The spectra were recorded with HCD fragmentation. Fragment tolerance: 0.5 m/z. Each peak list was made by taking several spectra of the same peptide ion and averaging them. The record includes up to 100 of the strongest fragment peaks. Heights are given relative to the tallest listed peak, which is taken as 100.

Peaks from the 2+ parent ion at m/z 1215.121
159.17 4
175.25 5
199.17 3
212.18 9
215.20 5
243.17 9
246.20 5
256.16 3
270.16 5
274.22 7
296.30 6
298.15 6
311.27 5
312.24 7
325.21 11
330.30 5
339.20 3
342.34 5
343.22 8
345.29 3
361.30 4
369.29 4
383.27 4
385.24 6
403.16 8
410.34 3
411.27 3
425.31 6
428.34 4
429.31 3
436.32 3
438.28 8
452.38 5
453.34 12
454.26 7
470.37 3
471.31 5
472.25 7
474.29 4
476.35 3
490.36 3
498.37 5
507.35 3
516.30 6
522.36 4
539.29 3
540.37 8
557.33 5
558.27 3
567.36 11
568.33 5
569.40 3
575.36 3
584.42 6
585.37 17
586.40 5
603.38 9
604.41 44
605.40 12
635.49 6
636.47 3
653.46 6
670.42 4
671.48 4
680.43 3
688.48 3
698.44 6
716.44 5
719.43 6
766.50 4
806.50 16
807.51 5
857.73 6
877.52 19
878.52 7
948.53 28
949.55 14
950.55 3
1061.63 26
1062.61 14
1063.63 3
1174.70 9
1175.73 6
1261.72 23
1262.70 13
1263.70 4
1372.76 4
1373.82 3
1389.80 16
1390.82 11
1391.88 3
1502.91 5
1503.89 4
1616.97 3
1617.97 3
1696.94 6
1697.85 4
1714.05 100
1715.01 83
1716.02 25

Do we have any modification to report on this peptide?
No modification to report.

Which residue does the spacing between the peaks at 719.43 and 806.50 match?
A residue mass of 87.03, that of serine (S), matches the observed gap of 87.07.

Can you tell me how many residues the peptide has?
Length: 24 residues.

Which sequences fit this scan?
- IESADSIPNLQSIIAASDGAMVAR, firm, 99%

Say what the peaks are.
mz,ion
175.25,y1
246.20,y2
345.29,y3
476.35,y4
604.41,y6
719.43,y7
806.50,y8
877.52,y9
948.53,y10
1061.63,y11
1174.70,y12
1261.72,y13
1389.80,y14
1502.91,y15
1616.97,y16
1714.05,y17
243.17,b2
330.30,b3
516.30,b5
603.38,b6
716.44,b7
1372.76,y14-NH3
1696.94,y17-NH3
312.24,b3-H2O
383.27,b4-H2O
498.37,b5-H2O
585.37,b6-H2O
698.44,b7-H2O
215.20,a2
575.36,a6
688.48,a7
605.40,y6 M+1
807.51,y8 M+1
878.52,y9 M+1
949.55,y10 M+1
1062.61,y11 M+1
1175.73,y12 M+1
1262.70,y13 M+1
1373.82,y14-NH3 M+1
1390.82,y14 M+1
1503.89,y15 M+1
1617.97,y16 M+1
1697.85,y17-NH3 M+1
1715.01,y17 M+1

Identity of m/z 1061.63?
m/z 1061.63 corresponds to y11, i.e. the last 11 residues (IAASDGAMVAR), charge 1+.

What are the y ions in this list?
y1, y2, y3, y4, y6, y7, y8, y9, y10, y11, y12, y13, y14, y15, y16 and y17.

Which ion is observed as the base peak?
The peak at m/z 1714.05 comes from y17, that is, the last 17 residues (PNLQSIIAASDGAMVAR), charge 1+.

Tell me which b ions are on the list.
b2, b3, b5, b6 and b7.